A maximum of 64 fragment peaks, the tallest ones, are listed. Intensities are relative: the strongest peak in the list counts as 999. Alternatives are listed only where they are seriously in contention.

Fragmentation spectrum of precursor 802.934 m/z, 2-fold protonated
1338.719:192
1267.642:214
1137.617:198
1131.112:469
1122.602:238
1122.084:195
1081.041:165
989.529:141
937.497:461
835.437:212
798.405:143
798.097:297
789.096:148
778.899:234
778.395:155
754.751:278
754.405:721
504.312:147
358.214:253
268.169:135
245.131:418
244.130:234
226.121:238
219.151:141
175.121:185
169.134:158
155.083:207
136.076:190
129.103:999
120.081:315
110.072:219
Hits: {"GPLAETVYQMIGGLR": "90%"}
Mods: none
Calculated mass: 1603.8392 Da
Explained intensity: 17%
Cleavages seen: 5 of 14
Source protein: Inosine-5'-monophosphate dehydrogenase (guaB, A0A8S0VY11)
Protein positions: 422-436
Protein's organism: Acididesulfobacillus acetoxydans
Precursor neutral mass: 1603.853 Da
Residues the ladder does not order: G1-P2, A4-E5, T6-V7, Y8-L14
Peak labels:
1338.719:192 "unknown"
1267.642:214 "unknown"
1137.617:198 "y10"
1131.112:469 "unknown"
1122.602:238 "unknown"
1122.084:195 "unknown"
1081.041:165 "unknown"
989.529:141 "unknown"
937.497:461 "y8"
835.437:212 "unknown"
798.405:143 "unknown"
798.097:297 "unknown"
789.096:148 "unknown"
778.899:234 "unknown"
778.395:155 "unknown"
754.751:278 "unknown"
754.405:721 "unknown"
504.312:147 "unknown"
358.214:253 "unknown"
268.169:135 "b3"
245.131:418 "unknown"
244.130:234 "unknown"
226.121:238 "unknown"
219.151:141 "unknown"
175.121:185 "y1"
169.134:158 "unknown"
155.083:207 "b2"
136.076:190 "immonium Y"
129.103:999 "unknown"
120.081:315 "unknown"
110.072:219 "unknown"

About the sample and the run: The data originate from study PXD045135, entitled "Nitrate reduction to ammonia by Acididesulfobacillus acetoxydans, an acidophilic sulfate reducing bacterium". The sample was taken from Acididesulfobacillus acetoxydans. Recorded for this sample: strain: DSM 29876; material: cells; medium: anoxic basal medium with glycerol and yeast extract; time: mid-exponential phase; treatment: nitrate as electron acceptor (20 mM nitrate). The peptides come from proteins digested with trypsin. Measured on Orbitrap Exploris 480 (HCD).